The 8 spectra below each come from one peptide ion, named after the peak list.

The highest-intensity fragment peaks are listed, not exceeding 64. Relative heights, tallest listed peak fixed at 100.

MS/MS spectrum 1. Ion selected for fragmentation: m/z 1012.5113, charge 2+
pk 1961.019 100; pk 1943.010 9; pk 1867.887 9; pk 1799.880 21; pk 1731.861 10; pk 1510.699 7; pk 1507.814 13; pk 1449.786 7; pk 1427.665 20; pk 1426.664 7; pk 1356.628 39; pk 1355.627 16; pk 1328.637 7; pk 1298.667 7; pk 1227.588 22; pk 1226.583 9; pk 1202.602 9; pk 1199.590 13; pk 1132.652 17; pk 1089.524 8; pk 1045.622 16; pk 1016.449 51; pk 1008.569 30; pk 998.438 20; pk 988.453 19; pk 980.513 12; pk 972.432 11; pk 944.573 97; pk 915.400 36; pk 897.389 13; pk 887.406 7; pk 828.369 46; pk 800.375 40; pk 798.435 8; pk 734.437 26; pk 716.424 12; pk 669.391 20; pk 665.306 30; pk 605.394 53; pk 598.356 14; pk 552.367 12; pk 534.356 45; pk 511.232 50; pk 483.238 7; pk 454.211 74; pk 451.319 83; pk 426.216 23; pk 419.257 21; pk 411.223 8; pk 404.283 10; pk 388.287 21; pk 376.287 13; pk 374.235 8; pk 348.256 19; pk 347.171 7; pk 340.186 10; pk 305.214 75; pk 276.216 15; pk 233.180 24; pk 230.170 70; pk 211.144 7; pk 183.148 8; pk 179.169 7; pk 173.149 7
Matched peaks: [(451.319, "y(1) +K[+304.2071]"), (598.356, "y(2) +M[+15.9949]"), (669.391, "y(3) +A"), (798.435, "y(4) +E"), (1008.569, "y(6) +PL"), (454.211, "b(1) +[+304.2071]-C[+45.9877]"), (511.232, "b(2) +G"), (665.306, "b(4) +PG"), (828.369, "b(5) +Y"), (915.400, "b(6) +S"), (1016.449, "b(7) +T"), (1226.583, "b(9) +PL"), (1355.627, "b(10) +E"), (1426.664, "b(11) +A"), (534.356, "y(2)-CH4SO"), (605.394, "y(3)-CH4SO"), (734.437, "y(4)-CH4SO"), (944.573, "y(6)-CH4SO"), (1045.622, "y(7)-CH4SO"), (1132.652, "y(8)-CH4SO"), (1449.786, "y(11)-CH4SO"), (897.389, "b(6)-H2O"), (998.438, "b(7)-H2O"), (426.216, "a(1)"), (483.238, "a(2)"), (800.375, "a(5)"), (887.406, "a(6)"), (988.453, "a(7)"), (980.513, "precursor-CH4SO^2"), (340.186, "int(PLE)"), (411.223, "int(PLEA)"), (305.214, "tag ion")]
Best hit: [+304.2071]-C[+45.9877]GPGYSTPLEAM[+15.9949]K[+304.2071]
Confidence in the match: 0.90
Other possibilities: -
From protein: Methanethiol oxidase (Selenbp1, P17563)
Position in protein: 8-20

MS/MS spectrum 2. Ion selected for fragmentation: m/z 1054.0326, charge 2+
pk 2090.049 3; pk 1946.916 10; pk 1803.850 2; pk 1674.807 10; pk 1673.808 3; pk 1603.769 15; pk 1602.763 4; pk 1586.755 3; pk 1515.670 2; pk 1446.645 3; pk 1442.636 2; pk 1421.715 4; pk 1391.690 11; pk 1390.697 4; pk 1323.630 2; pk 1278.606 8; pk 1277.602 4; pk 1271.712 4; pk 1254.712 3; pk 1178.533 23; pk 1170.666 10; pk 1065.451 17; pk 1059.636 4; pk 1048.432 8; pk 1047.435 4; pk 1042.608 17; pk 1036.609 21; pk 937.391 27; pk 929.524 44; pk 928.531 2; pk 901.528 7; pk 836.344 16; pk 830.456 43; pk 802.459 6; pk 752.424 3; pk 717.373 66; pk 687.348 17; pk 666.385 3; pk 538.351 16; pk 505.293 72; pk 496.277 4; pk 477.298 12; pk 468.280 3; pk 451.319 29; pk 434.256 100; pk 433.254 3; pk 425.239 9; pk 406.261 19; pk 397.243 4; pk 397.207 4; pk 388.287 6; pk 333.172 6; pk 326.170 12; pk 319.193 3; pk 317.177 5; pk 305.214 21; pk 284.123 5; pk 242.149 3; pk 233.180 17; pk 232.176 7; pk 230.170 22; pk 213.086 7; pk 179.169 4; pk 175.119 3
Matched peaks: [(451.319, "y(1) +K[+304.2071]"), (538.351, "y(2) +S"), (687.348, "y(3) +C[+45.9877]"), (836.344, "y(4) +C[+45.9877]"), (937.391, "y(5) +T"), (1065.451, "y(6) +Q"), (1178.533, "y(7) +L"), (1277.602, "y(8) +V"), (1390.697, "y(9) +L"), (1602.763, "y(11) +PD"), (1673.808, "y(12) +A"), (434.256, "b(1) +[+304.2071]-E"), (505.293, "b(2) +A"), (717.373, "b(4) +PD"), (830.456, "b(5) +L"), (929.524, "b(6) +V"), (1042.608, "b(7) +L"), (1170.666, "b(8) +Q"), (1271.712, "b(9) +T"), (1047.435, "y(6)-H2O"), (1048.432, "y(6)-NH3"), (406.261, "a(1)"), (477.298, "a(2)"), (802.459, "a(5)"), (901.528, "a(6)"), (213.086, "int(PD)"), (242.149, "int(LQ)"), (284.123, "int(APD)"), (326.170, "int(PDL)"), (397.207, "int(APDL)"), (425.239, "int(PDLV)"), (666.385, "int(PDLVLQ)"), (305.214, "tag ion")]
Best hit: [+304.2071]-EAPDLVLQTC[+45.9877]C[+45.9877]SK[+304.2071]
Confidence in the match: 0.90
Other possibilities: -
From protein: von Willebrand factor (Vwf, Q8CIZ8)
Position in protein: 1660-1672

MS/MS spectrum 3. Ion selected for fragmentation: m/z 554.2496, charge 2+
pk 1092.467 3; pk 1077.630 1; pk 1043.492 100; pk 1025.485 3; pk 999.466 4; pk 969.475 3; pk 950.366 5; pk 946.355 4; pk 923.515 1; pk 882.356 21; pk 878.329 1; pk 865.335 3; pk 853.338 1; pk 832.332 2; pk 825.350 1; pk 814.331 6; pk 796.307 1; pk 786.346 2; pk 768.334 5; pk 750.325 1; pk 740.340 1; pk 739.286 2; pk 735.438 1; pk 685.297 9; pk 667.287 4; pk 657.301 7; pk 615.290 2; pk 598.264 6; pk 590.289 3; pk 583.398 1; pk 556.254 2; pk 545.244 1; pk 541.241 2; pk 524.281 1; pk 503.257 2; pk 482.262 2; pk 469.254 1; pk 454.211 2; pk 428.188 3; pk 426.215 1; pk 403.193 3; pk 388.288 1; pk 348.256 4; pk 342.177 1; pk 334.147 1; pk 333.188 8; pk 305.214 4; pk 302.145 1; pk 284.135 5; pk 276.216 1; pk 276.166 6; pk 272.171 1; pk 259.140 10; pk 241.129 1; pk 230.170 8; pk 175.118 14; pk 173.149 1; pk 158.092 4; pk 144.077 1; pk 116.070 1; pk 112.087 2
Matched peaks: [(175.118, "y(1) +R"), (276.166, "y(2) +T"), (454.211, "b(1) +[+304.2071]-C[+45.9877]"), (541.241, "b(2) +S"), (598.264, "b(3) +G"), (685.297, "b(4) +S"), (832.332, "b(5) +M[+15.9949]"), (158.092, "y(1)-NH3"), (259.140, "y(2)-NH3"), (503.257, "y(5)-CH4SO"), (590.289, "y(6)-CH4SO"), (667.287, "b(4)-H2O"), (768.334, "b(5)-CH4SO"), (426.215, "a(1)"), (657.301, "a(4)"), (545.244, "precursor-H2O^2"), (112.087, "Imm-R-NH3"), (305.214, "tag ion")]
Best hit: [+304.2071]-C[+45.9877]SGSM[+15.9949]TR
Confidence in the match: 0.90
Other possibilities: -

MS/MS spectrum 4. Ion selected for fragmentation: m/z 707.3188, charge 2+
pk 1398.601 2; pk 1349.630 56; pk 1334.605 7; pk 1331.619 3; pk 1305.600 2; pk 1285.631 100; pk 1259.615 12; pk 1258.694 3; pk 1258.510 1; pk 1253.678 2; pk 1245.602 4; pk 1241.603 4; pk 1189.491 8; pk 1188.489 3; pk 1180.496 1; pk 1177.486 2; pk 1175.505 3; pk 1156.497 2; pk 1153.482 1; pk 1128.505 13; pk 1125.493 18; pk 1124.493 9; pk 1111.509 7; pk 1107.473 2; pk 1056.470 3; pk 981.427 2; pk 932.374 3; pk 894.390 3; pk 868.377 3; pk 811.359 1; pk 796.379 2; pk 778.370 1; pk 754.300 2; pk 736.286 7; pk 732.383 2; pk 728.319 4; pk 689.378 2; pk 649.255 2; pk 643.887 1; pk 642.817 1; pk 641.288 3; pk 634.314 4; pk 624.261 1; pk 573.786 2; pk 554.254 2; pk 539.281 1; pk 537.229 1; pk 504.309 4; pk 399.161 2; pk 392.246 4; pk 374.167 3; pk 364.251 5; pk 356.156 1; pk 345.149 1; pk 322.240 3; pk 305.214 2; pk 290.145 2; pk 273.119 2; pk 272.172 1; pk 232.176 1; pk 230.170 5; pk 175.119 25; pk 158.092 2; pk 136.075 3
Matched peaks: [(175.119, "y(1) +R"), (290.145, "y(2) +D"), (554.254, "y(4) +YT"), (641.288, "y(5) +S"), (728.319, "y(6) +S"), (392.246, "b(1) +[+304.2071]-S"), (539.281, "b(2) +M[+15.9949]"), (1124.493, "b(7)"), (158.092, "y(1)-NH3"), (273.119, "y(2)-NH3"), (374.167, "y(3)-NH3"), (537.229, "y(4)-NH3"), (624.261, "y(5)-NH3"), (811.359, "y(7)-CH4SO"), (796.379, "b(5)-CH4SO"), (364.251, "a(1)"), (136.075, "Imm-Y"), (305.214, "tag ion")]
Best hit: [+304.2071]-SM[+15.9949]M[+15.9949]SSYTDR
Confidence in the match: 0.99
Other possibilities: -
Formula: C50[13C]7H93N13[15N]2O22S2
Bond coverage: 7 of 8
From protein: Protein SON (Son, Q9QX47)
Position in protein: 1108-1116

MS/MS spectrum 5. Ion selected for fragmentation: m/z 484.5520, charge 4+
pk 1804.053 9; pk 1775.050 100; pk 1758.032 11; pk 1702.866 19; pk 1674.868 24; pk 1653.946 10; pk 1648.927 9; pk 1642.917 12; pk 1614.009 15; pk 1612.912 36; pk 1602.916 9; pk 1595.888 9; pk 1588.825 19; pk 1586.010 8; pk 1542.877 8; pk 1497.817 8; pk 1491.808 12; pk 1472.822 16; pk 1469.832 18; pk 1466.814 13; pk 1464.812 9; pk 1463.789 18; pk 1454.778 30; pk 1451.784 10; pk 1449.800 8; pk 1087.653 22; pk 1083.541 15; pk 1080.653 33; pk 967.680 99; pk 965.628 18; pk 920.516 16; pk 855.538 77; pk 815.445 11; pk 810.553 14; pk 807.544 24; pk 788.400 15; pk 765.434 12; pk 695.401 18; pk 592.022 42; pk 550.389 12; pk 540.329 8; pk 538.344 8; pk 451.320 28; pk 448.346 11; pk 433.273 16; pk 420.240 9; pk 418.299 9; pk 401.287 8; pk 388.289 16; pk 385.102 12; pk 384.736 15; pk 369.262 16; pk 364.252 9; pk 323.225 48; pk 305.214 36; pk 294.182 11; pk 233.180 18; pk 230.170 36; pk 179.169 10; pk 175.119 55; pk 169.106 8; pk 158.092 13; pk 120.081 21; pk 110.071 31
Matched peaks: [(175.119, "y(1) +R"), (855.538, "y(4) +TK[+304.2071]F"), (369.262, "b(1)^2 +[+304.2071]-K[+304.2071]"), (965.628, "b(3) +LD"), (1080.653, "b(4) +D"), (1614.009, "b(6) +TK[+304.2071]"), (158.092, "y(1)-NH3"), (1586.010, "a(6)"), (120.081, "Imm-F"), (305.214, "tag ion")]
Best hit: [+304.2071]-K[+304.2071]LDDTK[+304.2071]FR
Confidence in the match: 0.98
Other possibilities: -
Formula: C69[13C]21H150N16[15N]6O23
Bond coverage: 5 of 7
From protein: Serine/arginine-rich splicing factor 9 (Srsf9, Q9D0B0)
Position in protein: 165-172

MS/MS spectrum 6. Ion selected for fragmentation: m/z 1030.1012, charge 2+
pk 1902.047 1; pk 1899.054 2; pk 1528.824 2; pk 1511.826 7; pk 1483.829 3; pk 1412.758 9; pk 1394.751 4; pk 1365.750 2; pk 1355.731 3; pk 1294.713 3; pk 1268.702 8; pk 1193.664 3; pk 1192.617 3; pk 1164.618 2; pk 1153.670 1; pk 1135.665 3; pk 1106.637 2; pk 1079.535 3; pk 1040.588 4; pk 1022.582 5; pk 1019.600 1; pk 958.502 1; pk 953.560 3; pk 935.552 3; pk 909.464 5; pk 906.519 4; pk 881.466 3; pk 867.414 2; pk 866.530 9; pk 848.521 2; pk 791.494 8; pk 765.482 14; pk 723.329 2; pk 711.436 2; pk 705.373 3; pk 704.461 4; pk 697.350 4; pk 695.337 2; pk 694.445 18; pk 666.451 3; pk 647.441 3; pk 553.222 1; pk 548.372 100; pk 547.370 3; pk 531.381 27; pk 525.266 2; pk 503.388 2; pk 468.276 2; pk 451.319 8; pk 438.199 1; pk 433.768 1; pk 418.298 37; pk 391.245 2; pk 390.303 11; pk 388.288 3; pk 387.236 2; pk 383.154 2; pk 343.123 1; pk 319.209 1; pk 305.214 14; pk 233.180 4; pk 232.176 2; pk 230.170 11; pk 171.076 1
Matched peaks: [(451.319, "y(1) +K[+304.2071]"), (548.372, "y(2) +P"), (647.441, "y(3) +V"), (704.461, "y(4) +G"), (791.494, "y(5) +S"), (906.519, "y(6) +D"), (1019.600, "y(7) +L"), (1106.637, "y(8) +S"), (1193.664, "y(9) +S"), (1294.713, "y(10) +T"), (1365.750, "y(11) +A"), (1528.824, "y(12) +Y"), (418.298, "b(1) +[+304.2071]-L"), (531.381, "b(2) +I"), (694.445, "b(3) +Y"), (765.482, "b(4) +A"), (866.530, "b(5) +T"), (953.560, "b(6) +S"), (1040.588, "b(7) +S"), (1153.670, "b(8) +L"), (1268.702, "b(9) +D"), (1355.731, "b(10) +S"), (1412.758, "b(11) +G"), (1511.826, "b(12) +V"), (848.521, "b(5)-H2O"), (935.552, "b(6)-H2O"), (1022.582, "b(7)-H2O"), (1135.665, "b(8)-H2O"), (1394.751, "b(11)-H2O"), (390.303, "a(1)"), (503.388, "a(2)"), (666.451, "a(3)"), (1483.829, "a(12)"), (305.214, "tag ion")]
Best hit: [+304.2071]-LIYATSSLDSGVPK[+304.2071]
Confidence in the match: 0.99
Other possibilities: -
Formula: C81[13C]14H157N17[15N]4O28
Bond coverage: 13 of 13

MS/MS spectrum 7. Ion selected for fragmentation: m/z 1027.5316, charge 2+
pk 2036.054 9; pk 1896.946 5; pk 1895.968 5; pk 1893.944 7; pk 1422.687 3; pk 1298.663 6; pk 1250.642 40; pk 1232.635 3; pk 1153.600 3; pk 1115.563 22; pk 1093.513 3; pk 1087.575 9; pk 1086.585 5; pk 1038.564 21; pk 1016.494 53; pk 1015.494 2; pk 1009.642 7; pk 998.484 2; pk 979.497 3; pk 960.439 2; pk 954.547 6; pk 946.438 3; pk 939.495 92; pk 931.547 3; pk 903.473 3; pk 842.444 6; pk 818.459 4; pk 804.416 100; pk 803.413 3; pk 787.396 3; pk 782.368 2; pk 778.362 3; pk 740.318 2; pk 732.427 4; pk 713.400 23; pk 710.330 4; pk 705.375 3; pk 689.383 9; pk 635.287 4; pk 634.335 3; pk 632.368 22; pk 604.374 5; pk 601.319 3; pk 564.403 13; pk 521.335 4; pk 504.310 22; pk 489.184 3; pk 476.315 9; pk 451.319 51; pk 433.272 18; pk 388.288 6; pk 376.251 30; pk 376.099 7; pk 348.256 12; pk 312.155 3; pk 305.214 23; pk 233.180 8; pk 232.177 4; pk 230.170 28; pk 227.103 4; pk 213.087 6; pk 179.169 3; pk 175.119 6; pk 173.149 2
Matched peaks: [(451.319, "y(1) +K[+304.2071]"), (564.403, "y(2) +L"), (713.400, "y(3) +C[+45.9877]"), (842.444, "y(4) +E"), (939.495, "y(5) +P"), (1038.564, "y(6) +V"), (1153.600, "y(7) +D"), (1250.642, "y(8) +P"), (1422.687, "y(10) +GD"), (376.251, "b(1) +[+304.2071]-A"), (433.272, "b(2) +G"), (504.310, "b(3) +A"), (632.368, "b(4) +Q"), (689.383, "b(5) +G"), (804.416, "b(6) +D"), (1016.494, "b(8) +PD"), (1115.563, "b(9) +V"), (1232.635, "y(8)-H2O"), (787.396, "b(6)-NH3"), (998.484, "b(8)-H2O"), (348.256, "a(1)"), (476.315, "a(3)"), (604.374, "a(4)"), (1087.575, "a(9)"), (213.087, "int(DP)"), (227.103, "int(PE)"), (312.155, "int(PDV)"), (376.099, "int(PEC[+45.9877])"), (489.184, "int(PEC[+45.9877]L)"), (305.214, "tag ion")]
Best hit: [+304.2071]-AGAQGDPDVPEC[+45.9877]LK[+304.2071]
Confidence in the match: 0.90
Other possibilities: -
From protein: E3 ubiquitin-protein ligase UBR4 (Ubr4, A2AN08)
Position in protein: 768-781

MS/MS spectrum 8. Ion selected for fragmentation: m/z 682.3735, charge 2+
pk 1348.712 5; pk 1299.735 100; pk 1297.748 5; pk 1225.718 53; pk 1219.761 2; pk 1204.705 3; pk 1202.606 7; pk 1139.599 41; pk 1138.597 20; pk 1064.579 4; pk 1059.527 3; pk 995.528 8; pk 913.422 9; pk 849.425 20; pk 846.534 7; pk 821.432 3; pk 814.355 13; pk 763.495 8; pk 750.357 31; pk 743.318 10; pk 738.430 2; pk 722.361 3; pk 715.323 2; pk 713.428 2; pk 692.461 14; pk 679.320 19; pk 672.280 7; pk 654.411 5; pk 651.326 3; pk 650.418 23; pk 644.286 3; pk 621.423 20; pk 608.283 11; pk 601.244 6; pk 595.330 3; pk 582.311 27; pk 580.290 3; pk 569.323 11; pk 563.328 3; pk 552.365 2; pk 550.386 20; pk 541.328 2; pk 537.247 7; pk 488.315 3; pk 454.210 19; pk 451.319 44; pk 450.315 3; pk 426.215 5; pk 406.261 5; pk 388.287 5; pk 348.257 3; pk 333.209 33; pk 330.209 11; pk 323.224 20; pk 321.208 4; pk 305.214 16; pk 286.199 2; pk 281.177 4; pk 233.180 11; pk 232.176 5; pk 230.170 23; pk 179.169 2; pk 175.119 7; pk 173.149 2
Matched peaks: [(451.319, "y(1) +K[+304.2071]"), (550.386, "y(2) +V"), (621.423, "y(3) +A"), (692.461, "y(4) +A"), (763.495, "y(5) +A"), (454.210, "b(1) +[+304.2071]-C[+45.9877]"), (601.244, "b(2) +M[+15.9949]"), (672.280, "b(3) +A"), (743.318, "b(4) +A"), (814.355, "b(5) +A"), (913.422, "b(6) +V"), (846.534, "y(6)-CH4SO"), (537.247, "b(2)-CH4SO"), (608.283, "b(3)-CH4SO"), (679.320, "b(4)-CH4SO"), (750.357, "b(5)-CH4SO"), (849.425, "b(6)-CH4SO"), (426.215, "a(1)"), (644.286, "a(3)"), (715.323, "a(4)"), (305.214, "tag ion")]
Best hit: [+304.2071]-C[+45.9877]M[+15.9949]AAAVK[+304.2071]
Confidence in the match: 0.90
Other possibilities: -
From protein: 3-oxoacyl-[acyl-carrier-protein] synthase, mitochondrial (Oxsm, Q9D404)
Position in protein: 327-333

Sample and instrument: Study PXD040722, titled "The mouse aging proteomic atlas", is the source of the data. The sample was sourced from Mus musculus. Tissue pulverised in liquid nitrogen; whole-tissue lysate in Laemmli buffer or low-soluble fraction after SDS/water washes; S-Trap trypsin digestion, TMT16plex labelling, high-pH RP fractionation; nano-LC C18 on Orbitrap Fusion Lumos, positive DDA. Protease for the digest: trypsin. The measurements were made on Orbitrap Fusion Lumos.